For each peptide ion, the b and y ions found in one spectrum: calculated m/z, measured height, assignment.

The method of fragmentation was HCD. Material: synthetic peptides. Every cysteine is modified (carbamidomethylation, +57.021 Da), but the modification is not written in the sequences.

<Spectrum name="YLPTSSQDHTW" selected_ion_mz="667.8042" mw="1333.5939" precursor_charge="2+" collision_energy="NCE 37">
<masses>205.097 277.155 306.145 387.164 443.204 481.204 529.731 558.231 686.289 773.321 860.353 961.401 1058.454</masses>
<heights>28.88 88.33 52.44 2.75 59.96 3.30 28.74 28.00 12.24 33.76 100.00 90.97 71.24</heights>
<ann>"y(1)" "b(2)" "y(2)" "y(6)^2" "y(3)" "y(8)^2" "y(9)^2" "y(4)" "y(5)" "y(6)" "y(7)" "y(8)" "y(9)"</ann>
</Spectrum>

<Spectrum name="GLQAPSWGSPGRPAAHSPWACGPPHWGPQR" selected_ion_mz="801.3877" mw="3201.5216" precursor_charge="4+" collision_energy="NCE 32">
<masses>171.113 175.119 299.171 370.208 390.699 400.230 439.225 457.252 467.261 487.751 516.262 596.277 631.796 643.331 670.316 722.350 724.836 741.357 773.362 773.708 780.390 797.394 802.719 808.387 816.878 821.726 877.443 883.753 884.426 885.408 912.763 920.926 945.114 967.458 968.793 974.495 1004.971 1031.517 1160.059 1191.548 1203.575 1232.085 1262.585 1325.125 1368.641 1448.664 1545.717</masses>
<heights>38.35 11.56 100.00 30.20 2.56 7.89 2.84 30.62 2.39 16.53 10.31 9.81 6.93 19.80 2.44 1.75 4.42 2.70 49.10 10.52 9.44 5.53 8.14 3.00 13.92 18.40 15.59 10.66 21.86 4.46 12.59 2.54 57.81 2.92 14.28 15.89 4.71 21.40 7.90 19.07 5.15 7.54 12.41 5.26 4.90 3.10 11.02</heights>
<ann>"b(2)" "y(1)" "b(3)" "b(4)" "y(6)^2" "y(3)" "y(7)^2" "y(4)" "b(5)" "y(8)^2" "y(9)^2" "y(10)^2" "y(11)^2" "y(5)" "y(18)^3" "y(19)^3" "y(12)^2" "y(20)^3" "y(13)^2" "y(21)^3" "y(6)" "b(8)" "y(22)^3" "b(24)^3" "y(14)^2" "y(23)^3" "y(7)" "y(24)^3" "b(9)" "y(15)^2" "y(25)^3" "y(16)^2" "y(26)^3" "b(28)^3" "y(27)^3" "y(8)" "y(18)^2" "y(9)" "y(21)^2" "y(10)" "y(22)^2" "y(23)^2" "y(11)" "y(24)^2" "y(25)^2" "y(12)" "y(13)"</ann>
</Spectrum>

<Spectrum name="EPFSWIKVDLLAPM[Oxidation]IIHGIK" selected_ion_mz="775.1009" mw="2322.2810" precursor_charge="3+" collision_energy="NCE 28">
<masses>147.113 227.103 260.197 317.218 454.277 462.770 498.289 554.831 567.361 608.324 611.373 647.282 664.866 680.445 700.385 760.366 782.468 827.481 839.010 888.461 924.534 932.050 975.566 995.571 1032.553 1108.655 1215.641 1399.762</masses>
<heights>5.58 1.73 1.49 5.74 7.70 100.00 26.37 2.96 5.48 3.17 1.61 1.07 1.82 5.05 4.88 6.46 4.97 4.65 3.68 1.26 90.04 1.83 5.13 21.42 4.42 4.76 3.46 4.02</heights>
<ann>"y(1)" "b(2)" "y(2)" "y(3)" "y(4)" "y(8)^2" "y(9)^2" "y(10)^2" "y(5)" "b(10)^2" "y(11)^2" "b(5)" "b(11)^2" "y(6)" "b(12)^2" "b(6)" "y(14)^2" "y(7)" "y(15)^2" "b(7)" "y(8)" "y(16)^2" "y(17)^2" "y(9)" "b(18)^2" "y(10)" "b(10)" "b(12)"</ann>
</Spectrum>

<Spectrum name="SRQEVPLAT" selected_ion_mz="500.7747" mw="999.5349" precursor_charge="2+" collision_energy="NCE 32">
<masses>120.066 191.103 244.140 251.124 300.659 304.187 349.185 372.199 401.239 405.727 441.246 500.308 501.242 600.310 697.363 810.447 881.484</masses>
<heights>31.40 23.39 3.04 2.04 9.39 2.20 44.87 2.20 20.25 4.09 5.70 8.83 58.59 100.00 2.47 73.29 20.13</heights>
<ann>"y(1)" "y(2)" "b(2)" "b(4)^2" "b(5)^2" "y(3)" "b(6)^2" "b(3)" "y(4)" "b(7)^2" "b(8)^2" "y(5)" "b(4)" "b(5)" "b(6)" "b(7)" "b(8)"</ann>
</Spectrum>

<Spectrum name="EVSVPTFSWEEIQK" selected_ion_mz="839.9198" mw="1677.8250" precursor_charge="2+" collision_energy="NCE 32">
<masses>147.113 229.118 316.150 517.298 632.814 919.452 1066.520 1264.621</masses>
<heights>22.01 24.91 23.75 6.73 7.17 9.31 9.72 100.00</heights>
<ann>"y(1)" "b(2)" "b(3)" "y(4)" "y(10)^2" "y(7)" "y(8)" "y(10)"</ann>
</Spectrum>

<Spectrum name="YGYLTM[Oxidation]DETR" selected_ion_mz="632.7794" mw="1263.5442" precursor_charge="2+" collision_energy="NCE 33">
<masses>175.119 221.092 276.167 334.139 384.155 384.663 405.209 441.205 497.239 520.236 522.737 551.248 598.287 667.272 768.319 860.349 881.403 1044.467 1101.488</masses>
<heights>8.03 42.41 21.17 0.96 53.42 8.17 17.18 5.99 1.97 19.81 4.14 0.64 0.88 30.00 100.00 0.37 48.88 12.27 23.00</heights>
<ann>"y(1)" "b(2)" "y(2)" "y(5)^2" "b(3)" "y(6)^2" "y(3)" "y(7)^2" "b(4)" "y(4)" "y(8)^2" "y(9)^2" "b(5)" "y(5)" "y(6)" "b(7)" "y(7)" "y(8)" "y(9)"</ann>
</Spectrum>

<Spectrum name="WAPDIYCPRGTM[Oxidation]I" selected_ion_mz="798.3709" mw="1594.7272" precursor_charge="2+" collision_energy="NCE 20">
<masses>258.124 279.137 583.287 669.813 690.360 705.331 746.351 850.391 906.381 1013.454 1126.538 1241.565 1338.618 1409.655</masses>
<heights>7.34 0.96 4.45 100.00 5.53 5.53 3.69 5.52 1.25 10.17 1.65 1.57 11.25 1.04</heights>
<ann>"b(2)" "y(2)" "b(5)" "y(11)^2" "y(6)" "y(12)^2" "b(6)" "y(7)" "b(7)" "y(8)" "y(9)" "y(10)" "y(11)" "y(12)"</ann>
</Spectrum>

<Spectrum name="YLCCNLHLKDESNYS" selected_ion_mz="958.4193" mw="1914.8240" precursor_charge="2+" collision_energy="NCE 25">
<masses>277.155 437.185 740.330 820.346 824.343 824.366 842.353 905.898 955.437 961.402 1074.486 1092.496 1202.581 1446.650</masses>
<heights>29.91 36.50 23.28 31.35 84.28 84.28 47.73 100.00 36.96 26.10 59.33 42.77 20.96 30.98</heights>
<ann>"b(2)" "b(3)" "y(12)^2" "y(13)^2" "b(6)" "b(13)^2" "y(7)" "b(14)^2" "y(8)" "b(7)" "b(8)" "y(9)" "b(9)" "b(11)"</ann>
</Spectrum>

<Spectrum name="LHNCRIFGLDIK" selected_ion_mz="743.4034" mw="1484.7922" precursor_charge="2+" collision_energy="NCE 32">
<masses>147.113 251.150 260.197 365.193 375.224 471.242 499.753 545.329 556.295 613.809 618.332 670.351 681.325 686.861 692.398 794.409 941.477 998.499 1111.583 1121.614 1226.610 1235.656 1339.694</masses>
<heights>41.82 44.97 66.80 6.76 11.31 6.73 4.70 5.97 7.01 77.20 2.62 8.32 7.62 24.35 4.01 6.46 6.10 7.08 10.07 4.48 100.00 29.96 7.65</heights>
<ann>"y(1)" "b(2)" "y(2)" "b(3)" "y(3)" "b(7)^2" "b(8)^2" "y(5)" "b(9)^2" "b(10)^2" "y(10)^2" "b(11)^2" "b(5)" "y(11)^2" "y(6)" "b(6)" "b(7)" "b(8)" "b(9)" "y(9)" "b(10)" "y(10)" "b(11)"</ann>
</Spectrum>